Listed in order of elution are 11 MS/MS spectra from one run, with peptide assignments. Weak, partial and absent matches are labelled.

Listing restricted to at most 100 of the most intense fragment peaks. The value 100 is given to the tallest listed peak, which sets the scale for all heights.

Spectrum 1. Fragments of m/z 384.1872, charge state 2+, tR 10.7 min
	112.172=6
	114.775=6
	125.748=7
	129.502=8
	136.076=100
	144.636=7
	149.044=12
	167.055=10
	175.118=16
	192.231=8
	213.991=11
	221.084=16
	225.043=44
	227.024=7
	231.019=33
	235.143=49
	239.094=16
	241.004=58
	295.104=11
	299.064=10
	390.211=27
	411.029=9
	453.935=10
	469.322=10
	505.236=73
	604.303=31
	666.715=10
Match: no reliable match

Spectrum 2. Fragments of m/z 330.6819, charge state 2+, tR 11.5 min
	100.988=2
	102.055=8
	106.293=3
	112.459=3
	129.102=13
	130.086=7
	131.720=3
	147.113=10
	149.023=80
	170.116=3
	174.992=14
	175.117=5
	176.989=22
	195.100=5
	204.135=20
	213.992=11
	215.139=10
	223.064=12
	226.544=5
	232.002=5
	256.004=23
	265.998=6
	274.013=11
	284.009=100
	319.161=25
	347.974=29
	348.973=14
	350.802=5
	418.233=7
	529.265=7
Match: no confident match

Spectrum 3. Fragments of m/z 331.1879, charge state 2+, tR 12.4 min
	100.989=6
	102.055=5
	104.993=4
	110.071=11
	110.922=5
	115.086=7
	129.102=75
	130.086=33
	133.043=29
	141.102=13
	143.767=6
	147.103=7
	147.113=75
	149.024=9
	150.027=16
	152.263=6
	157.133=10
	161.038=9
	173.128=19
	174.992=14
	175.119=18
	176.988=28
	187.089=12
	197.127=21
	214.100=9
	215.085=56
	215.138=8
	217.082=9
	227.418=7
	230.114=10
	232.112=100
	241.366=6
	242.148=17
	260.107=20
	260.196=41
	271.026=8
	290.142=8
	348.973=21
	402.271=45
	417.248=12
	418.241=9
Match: unidentified

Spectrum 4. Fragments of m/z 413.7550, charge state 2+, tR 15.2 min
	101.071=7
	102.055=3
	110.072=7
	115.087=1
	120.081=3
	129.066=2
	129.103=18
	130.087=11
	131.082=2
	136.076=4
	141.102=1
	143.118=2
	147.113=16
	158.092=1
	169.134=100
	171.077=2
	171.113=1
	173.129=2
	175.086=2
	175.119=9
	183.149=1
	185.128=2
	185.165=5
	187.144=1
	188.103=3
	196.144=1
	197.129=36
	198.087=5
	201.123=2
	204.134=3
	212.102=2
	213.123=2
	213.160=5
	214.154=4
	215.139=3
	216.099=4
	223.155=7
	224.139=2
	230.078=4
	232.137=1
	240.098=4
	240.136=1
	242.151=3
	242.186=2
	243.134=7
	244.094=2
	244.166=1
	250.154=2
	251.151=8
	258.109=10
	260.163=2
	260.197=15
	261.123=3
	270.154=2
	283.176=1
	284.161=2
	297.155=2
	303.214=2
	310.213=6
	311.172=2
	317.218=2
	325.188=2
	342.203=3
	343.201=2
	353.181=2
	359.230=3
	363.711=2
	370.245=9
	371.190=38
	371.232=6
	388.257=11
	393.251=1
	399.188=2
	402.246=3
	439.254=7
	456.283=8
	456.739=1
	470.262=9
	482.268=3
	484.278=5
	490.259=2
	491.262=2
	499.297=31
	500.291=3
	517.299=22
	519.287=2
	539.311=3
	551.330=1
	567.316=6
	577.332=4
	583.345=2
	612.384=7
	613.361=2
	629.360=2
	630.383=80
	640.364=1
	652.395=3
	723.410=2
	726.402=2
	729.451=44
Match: unidentified

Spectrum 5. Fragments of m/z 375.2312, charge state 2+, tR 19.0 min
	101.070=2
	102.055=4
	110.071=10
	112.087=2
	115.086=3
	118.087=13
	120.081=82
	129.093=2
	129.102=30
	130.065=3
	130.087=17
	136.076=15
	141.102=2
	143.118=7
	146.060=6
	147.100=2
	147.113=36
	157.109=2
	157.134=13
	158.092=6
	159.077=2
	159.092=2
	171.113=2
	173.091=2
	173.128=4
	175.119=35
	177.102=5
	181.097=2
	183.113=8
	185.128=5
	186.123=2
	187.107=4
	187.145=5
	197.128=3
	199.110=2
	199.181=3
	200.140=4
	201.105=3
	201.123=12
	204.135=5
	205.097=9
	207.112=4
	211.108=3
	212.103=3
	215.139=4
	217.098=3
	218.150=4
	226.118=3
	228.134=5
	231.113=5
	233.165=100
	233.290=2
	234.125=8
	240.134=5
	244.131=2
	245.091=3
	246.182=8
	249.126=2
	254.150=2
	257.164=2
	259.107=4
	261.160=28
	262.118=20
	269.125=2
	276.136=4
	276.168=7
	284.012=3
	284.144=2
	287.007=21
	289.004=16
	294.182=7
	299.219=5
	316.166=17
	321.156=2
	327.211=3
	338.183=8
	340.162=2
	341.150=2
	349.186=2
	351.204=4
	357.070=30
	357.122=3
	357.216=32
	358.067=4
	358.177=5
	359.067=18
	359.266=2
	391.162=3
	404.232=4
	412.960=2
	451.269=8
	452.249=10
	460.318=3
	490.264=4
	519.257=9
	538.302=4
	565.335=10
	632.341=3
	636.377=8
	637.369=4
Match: LALTGFK, probable
PTMs: none
Molecular formula: C36H60N8O9
Explained intensity: 26%
Bonds covered: 6 of 6
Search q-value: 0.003
Protein match: 3'3'-cGAMP-specific phosphodiesterase 2 (VC_A0210, Q9KMV8)
Protein's organism: Vibrio cholerae
Fragment assignments: y(1) +K at 147.113 | y(2) +F at 294.182 | y(3) +G at 351.204 | y(4) +T at 452.249 | y(5) +L at 565.335 | y(6) +A at 636.377 | b(2) +LA at 185.128 | y(1)-H2O at 129.102 | y(1)-NH3 at 130.087 | a(2) at 157.134 | imm F at 120.081

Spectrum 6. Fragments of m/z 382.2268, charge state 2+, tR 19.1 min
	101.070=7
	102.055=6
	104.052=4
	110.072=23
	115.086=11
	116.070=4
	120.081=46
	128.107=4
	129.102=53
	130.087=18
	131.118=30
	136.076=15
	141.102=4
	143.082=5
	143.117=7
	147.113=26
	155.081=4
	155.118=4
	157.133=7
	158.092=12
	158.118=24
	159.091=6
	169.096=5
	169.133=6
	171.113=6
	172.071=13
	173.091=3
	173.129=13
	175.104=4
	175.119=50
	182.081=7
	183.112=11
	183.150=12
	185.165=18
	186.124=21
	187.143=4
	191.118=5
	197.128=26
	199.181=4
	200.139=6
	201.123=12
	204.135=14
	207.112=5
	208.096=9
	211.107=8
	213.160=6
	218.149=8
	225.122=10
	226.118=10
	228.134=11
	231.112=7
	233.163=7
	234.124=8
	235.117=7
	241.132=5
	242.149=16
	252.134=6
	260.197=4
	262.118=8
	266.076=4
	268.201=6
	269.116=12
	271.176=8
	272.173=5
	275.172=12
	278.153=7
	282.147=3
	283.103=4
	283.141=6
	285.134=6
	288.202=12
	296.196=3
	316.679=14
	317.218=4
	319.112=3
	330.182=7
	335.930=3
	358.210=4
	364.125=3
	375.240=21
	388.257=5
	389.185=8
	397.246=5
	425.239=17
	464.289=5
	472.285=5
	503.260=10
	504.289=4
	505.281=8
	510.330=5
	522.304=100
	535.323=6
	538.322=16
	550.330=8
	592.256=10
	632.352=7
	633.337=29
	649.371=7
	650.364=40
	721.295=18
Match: LGGKFGGK, possible
Fragment assignments: y(1) +K at 147.113 | y(2) +G at 204.135 | y(7) at 650.364 | b(2) +LG at 171.113 | b(3) +G at 228.134 | y(1)-H2O at 129.102 | y(1)-NH3 at 130.087 | y(2)-H2O at 186.124 | y(7)-NH3 at 633.337 | a(2) at 143.117 | a(3) at 200.139 | imm F at 120.081

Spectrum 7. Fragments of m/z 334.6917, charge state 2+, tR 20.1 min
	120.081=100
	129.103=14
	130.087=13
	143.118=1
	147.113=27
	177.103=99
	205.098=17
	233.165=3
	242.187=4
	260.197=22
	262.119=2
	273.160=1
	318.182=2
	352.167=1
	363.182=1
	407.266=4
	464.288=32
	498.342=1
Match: no confident match

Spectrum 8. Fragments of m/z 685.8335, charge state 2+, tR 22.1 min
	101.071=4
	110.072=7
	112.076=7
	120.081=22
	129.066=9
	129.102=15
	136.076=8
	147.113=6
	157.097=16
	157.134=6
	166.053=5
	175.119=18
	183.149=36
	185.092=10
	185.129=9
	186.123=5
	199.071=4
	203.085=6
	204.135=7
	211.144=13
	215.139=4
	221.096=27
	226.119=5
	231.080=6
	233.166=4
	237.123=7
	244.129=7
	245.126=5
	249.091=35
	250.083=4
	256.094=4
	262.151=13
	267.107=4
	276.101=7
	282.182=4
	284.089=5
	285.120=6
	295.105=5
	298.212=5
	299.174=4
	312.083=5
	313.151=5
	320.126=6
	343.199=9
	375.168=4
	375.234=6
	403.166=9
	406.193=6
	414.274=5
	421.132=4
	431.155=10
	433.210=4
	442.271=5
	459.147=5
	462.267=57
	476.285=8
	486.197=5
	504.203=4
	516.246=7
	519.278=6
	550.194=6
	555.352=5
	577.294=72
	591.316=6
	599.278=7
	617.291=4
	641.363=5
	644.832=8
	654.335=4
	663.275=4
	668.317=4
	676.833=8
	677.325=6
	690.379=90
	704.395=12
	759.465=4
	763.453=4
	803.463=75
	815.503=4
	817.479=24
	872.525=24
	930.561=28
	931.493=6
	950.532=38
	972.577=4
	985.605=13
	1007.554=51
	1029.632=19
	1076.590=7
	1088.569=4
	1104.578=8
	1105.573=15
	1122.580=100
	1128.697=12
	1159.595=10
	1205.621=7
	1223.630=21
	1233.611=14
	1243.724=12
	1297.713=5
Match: no peptide assigned
Part of the spectrum fits: M(+15.99)TNGFLIDSISR (2+, m/z 685.34): y(1) at 175.119 | b(2) at 249.091 | y(2) at 262.151 | y(3) at 375.234 | y(4) at 462.267 | y(5) at 577.294 | y(6) at 690.379 | y(7) at 803.463 | y(8) at 950.532 | y(9) at 1007.554

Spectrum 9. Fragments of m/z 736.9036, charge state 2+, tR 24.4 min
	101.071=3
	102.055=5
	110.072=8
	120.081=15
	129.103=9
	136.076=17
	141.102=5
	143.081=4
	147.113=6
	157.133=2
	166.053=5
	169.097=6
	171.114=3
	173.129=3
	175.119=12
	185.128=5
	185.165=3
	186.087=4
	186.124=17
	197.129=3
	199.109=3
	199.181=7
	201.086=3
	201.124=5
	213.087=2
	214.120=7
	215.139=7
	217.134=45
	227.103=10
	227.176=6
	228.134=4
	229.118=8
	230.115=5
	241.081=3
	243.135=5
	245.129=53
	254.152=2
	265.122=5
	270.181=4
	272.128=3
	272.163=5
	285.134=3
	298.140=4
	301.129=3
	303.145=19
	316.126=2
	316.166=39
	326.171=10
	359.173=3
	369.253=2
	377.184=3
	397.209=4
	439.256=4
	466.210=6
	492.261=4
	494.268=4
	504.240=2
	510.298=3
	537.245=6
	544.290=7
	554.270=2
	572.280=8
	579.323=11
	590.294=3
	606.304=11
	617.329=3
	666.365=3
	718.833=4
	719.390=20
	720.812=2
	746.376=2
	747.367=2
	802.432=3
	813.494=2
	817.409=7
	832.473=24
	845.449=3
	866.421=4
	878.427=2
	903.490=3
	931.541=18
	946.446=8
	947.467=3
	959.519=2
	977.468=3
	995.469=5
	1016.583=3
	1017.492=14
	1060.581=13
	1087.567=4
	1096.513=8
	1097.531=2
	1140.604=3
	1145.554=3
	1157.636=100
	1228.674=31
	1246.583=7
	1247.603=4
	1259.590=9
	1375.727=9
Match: PFAPEVLLNMVSR, probable
PTMs: none
Molecular formula: C67H109N17O18S
Explained intensity: 59%
Bonds covered: 9 of 12
Fragment assignments: y(1) +R at 175.119 | y(4) +MVS at 492.261 | y(5) +N at 606.304 | y(6) +L at 719.390 | y(7) +L at 832.473 | y(8) +V at 931.541 | y(9) +E at 1060.581 | y(10) +P at 1157.636 | y(10)++ at 579.323 | y(11) +A at 1228.674 | b(2) +PF at 245.129 | b(3) +A at 316.166 | y(10)-NH3 at 1140.604 | a(2) at 217.134 | internal AP-CO at 141.102 | internal AP at 169.097 | internal PE-CO at 199.109 | internal LL-CO at 199.181 | internal EV-CO at 201.124 | internal PE at 227.103 | internal LL at 227.176 | internal LN at 228.134 | internal EV at 229.118 | internal APE at 298.140 | internal PEV at 326.171 | internal LNM at 359.173 | internal APEV at 397.209 | internal PEVL at 439.256 | imm E at 102.055 | imm F at 120.081

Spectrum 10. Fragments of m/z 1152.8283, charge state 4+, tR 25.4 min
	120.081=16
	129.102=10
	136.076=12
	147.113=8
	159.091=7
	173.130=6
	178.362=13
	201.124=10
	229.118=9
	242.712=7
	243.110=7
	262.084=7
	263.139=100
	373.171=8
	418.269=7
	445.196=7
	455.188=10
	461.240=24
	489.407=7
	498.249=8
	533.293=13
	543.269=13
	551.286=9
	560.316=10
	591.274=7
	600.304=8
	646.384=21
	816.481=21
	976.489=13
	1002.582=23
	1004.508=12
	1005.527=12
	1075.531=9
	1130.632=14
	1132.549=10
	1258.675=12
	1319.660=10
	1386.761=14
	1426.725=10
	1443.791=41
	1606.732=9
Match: no confident match

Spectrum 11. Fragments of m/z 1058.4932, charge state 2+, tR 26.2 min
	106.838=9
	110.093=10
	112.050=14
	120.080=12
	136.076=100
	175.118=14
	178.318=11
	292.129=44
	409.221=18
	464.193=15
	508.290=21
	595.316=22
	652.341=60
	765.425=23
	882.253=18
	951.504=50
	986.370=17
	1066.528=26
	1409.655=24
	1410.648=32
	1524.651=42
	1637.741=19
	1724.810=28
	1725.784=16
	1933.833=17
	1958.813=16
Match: no confident match
Part of the spectrum fits: AGYVSIDNNDDWLGSVYAR (2+, m/z 1058.00): y(1) at 175.118 | b(3) at 292.129 | y(3) at 409.221 | y(4) at 508.290 | y(5) at 595.316 | y(6) at 652.341 | y(7) at 765.425 | y(8) at 951.504 | y(9) at 1066.528

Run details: Sample organism: Vibrio cholerae O1 biovar El Tor str. N16961. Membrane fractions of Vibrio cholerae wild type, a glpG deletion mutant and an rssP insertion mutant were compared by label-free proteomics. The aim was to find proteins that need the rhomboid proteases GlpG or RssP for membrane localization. Recorded for this sample: strain: N16961; material: membrane fraction; fraction: gel band 10. The sample was digested using trypsin. The data come from Orbitrap Fusion Lumos.